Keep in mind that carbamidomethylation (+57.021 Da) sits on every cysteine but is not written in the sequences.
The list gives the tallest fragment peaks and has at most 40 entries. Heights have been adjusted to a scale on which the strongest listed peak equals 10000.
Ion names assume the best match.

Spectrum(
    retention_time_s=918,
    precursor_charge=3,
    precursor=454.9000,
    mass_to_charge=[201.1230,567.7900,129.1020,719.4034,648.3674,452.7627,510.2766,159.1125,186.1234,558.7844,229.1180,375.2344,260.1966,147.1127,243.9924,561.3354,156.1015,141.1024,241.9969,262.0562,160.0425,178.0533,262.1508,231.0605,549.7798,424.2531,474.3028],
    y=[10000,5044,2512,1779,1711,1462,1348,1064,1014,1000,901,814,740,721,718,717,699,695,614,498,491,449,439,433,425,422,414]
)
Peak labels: 262.1508 (y2 +SR); 375.2344 (y3 +I); 474.3028 (y4 +V); 561.3354 (y5 +S); 648.3674 (y6 +S); 719.4034 (y7 +A); 424.2531 (y8²⁺ +K); 452.7627 (y9²⁺ +G); 510.2766 (y10²⁺ +D); 567.7900 (y11²⁺ +D); 229.1180 (b2 +DI); 558.7844 (y11-H2O²⁺); 201.1230 (a2); 186.1234 (int GK); 231.0605 (int DD)
Candidates:
* DIDDGKASSVISR [0.99]
PTMs: none | Mass error: -0.4 ppm | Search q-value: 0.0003 | Measured neutral mass: 1361.678 Da | Order taken from the database: D1-I2, S12-R13

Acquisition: Recorded for this sample: material: biological traces on historical clothing; extract: SDS-PAGE single band, trypsin digest. The sample was digested using trypsin. Recorded on Orbitrap Astral.